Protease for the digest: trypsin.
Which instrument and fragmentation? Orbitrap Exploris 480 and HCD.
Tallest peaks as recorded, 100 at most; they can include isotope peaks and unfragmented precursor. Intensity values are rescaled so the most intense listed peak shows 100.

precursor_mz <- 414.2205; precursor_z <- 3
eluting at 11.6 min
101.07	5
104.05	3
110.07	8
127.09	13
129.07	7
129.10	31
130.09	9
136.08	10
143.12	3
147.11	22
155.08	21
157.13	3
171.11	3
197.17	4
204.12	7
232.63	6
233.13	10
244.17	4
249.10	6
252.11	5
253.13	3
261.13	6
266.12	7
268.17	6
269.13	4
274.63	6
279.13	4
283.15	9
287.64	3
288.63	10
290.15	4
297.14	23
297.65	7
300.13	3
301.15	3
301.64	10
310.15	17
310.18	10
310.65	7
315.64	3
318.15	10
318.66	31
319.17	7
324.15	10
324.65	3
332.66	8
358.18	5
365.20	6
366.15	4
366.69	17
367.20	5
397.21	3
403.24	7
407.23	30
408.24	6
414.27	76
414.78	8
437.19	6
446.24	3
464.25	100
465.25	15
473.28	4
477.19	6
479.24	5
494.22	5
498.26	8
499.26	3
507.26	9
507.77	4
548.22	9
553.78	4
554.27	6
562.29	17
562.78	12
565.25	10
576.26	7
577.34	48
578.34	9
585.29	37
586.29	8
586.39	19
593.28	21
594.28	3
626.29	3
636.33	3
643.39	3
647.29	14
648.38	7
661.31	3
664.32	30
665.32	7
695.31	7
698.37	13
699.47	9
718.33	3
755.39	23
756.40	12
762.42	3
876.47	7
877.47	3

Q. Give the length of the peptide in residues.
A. 11 residues.

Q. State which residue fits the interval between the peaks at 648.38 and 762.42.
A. The gap comes to 114.04. The residue that fits is asparagine (N), residue mass 114.04.

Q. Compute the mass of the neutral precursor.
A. The expression (m/z − 1.00728) × 3 evaluates to 1239.640 Da.

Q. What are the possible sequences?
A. VQHNNALGPYK (99%)

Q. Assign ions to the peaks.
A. 464.25 y4, 577.34 y5, 129.10 y1-H2O, 664.32 b6, 407.23 y3, 297.14 b5++, 147.11 y1, 155.08 internal-GP, 593.28 b5, 465.25 y4 isotope, 647.29 b6-NH3, 127.09 internal-GP-CO, 233.13 internal-PY-CO, 288.63 b5-NH3++, 324.15 b6-NH3++, 318.15 internal-GPY, 136.08 imm Y, 310.18 y2, 507.26 y9++, 578.34 y5 isotope, 130.09 y1-NH3, 332.66 b6++, 110.07 imm H, 648.38 y6, 576.26 b5-NH3, 665.32 b6 isotope, 204.12 y3++, 297.65 b5++ isotope, 876.47 y8, 365.20 b3, 437.19 internal-HNNA, 408.24 y3 isotope, 232.63 y4++, 268.17 internal-LGP, 261.13 internal-PY, 252.11 internal-HN, 101.07 imm Q, 479.24 b4, 494.22 internal-QHNN, 366.15 internal-HNN, 507.77 y9++ isotope, 324.65 b6-NH3++ isotope, 300.13 internal-NNA, 171.11 internal-LG, 762.42 y7, 143.12 internal-LG-CO, 877.47 y8 isotope, 446.24 y4-H2O
Looks chimeric with: AGLSSTYK/2 at m/z 413.72, with 129.07 b2, 498.26 y4, 585.29 y5, 698.37 y6, 755.39 y7